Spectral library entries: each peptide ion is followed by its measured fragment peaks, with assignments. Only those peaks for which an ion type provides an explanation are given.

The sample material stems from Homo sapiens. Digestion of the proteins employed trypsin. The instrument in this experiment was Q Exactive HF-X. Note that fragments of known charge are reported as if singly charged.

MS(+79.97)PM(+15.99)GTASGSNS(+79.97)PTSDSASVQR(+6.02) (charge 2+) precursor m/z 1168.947
309.198	18	y2+
408.266	9	y3+
445.156	10	b4-H3PO4+
495.299	24	y4+
502.180	8	b5-H3PO4+
566.338	9	y5+
603.231	10	b6-H3PO4+
653.370	37	y6+
674.264	19	b7-H3PO4+
761.299	9	b8-H3PO4+
768.395	16	y7+
855.429	21	y8+
939.449	6	y9-NH3+
1053.533	100	y10+
1122.556	19	y11-H3PO4+
1220.531	10	y11+
1236.589	13	y12-H3PO4+
1323.636	7	y13-H3PO4+
1334.563	6	y12+
1380.648	23	y14-H3PO4+
1421.597	7	y13+
1467.683	28	y15-H3PO4+
1478.622	27	y14+
1538.717	10	y16-H3PO4+
1548.645	7	y15-NH3+
1565.657	38	y15+
1636.692	20	y16+
1639.750	6	y17-H3PO4+
1696.784	8	y18-H3PO4+
1794.775	7	y18+
1940.868	30	y20-H3PO4+
2020.852	20	y20-H2O+
2038.850	34	y20+
Estimated confidence: 0.85
Next best: M(+15.99)S(+79.97)PMGTASGSNS(+79.97)PTSDSASVQR(+6.02) 0.15

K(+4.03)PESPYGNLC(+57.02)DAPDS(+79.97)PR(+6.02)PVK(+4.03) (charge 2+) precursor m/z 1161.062
230.181	9	b2+
341.213	13	b3-H2O+
446.258	15	b4+
606.434	100	y5+
675.454	18	y6-H3PO4+
706.375	9	b6+
773.434	27	y6+
887.544	9	y8-H3PO4+
958.573	43	y9-H3PO4+
985.506	19	y8+
1046.018	23	y19-H3PO4++
1056.549	64	y9+
1233.625	9	y11-H3PO4+
1265.577	91	b11+
1336.620	26	b12+
1517.774	12	y14-H3PO4+
1548.697	24	b14+
1549.691	26	b14+ 13C
1617.713	81	b15-H3PO4+
1777.917	12	y16-H3PO4+
1875.878	20	y16+
1956.858	12	b17-H2O+
1962.903	11	y17+
1974.876	28	b17+
1993.973	28	y18-H3PO4+
2073.002	18	b19-H3PO4+
2171.993	11	y19-NH3+
Estimated confidence: 0.99